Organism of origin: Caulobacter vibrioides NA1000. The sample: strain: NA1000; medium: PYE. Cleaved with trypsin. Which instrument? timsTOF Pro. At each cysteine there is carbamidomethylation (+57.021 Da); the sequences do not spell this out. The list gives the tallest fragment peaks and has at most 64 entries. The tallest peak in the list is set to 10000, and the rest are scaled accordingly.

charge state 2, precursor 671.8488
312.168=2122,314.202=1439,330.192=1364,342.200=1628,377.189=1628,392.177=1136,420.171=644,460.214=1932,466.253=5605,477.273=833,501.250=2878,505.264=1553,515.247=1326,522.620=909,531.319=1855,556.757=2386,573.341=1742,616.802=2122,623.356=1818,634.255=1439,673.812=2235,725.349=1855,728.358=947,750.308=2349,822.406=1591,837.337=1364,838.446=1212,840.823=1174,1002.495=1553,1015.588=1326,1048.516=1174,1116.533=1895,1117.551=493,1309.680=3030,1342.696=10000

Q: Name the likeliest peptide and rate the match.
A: LLDYLMQHPGR
Est. probability: 0.99

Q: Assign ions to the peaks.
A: 466.253 y(4); 725.349 y(6); 838.446 y(7); 501.250 y(8)²⁺; 1116.533 y(9); 342.200 b(3); 505.264 b(4); 312.168 y(3)-NH3; 314.202 a(3); 477.273 a(4); 1342.696 parent; 392.177 int LDY

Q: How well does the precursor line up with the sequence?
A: Theoretical m/z = 671.8504, thus error = -2.5 ppm.

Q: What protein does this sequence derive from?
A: Phosphate regulon transcriptional regulatory protein PhoB (phoB, A0A0H3C4Z4), residues 162 to 172.

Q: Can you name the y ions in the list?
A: y4, y6, y7, y8 and y9.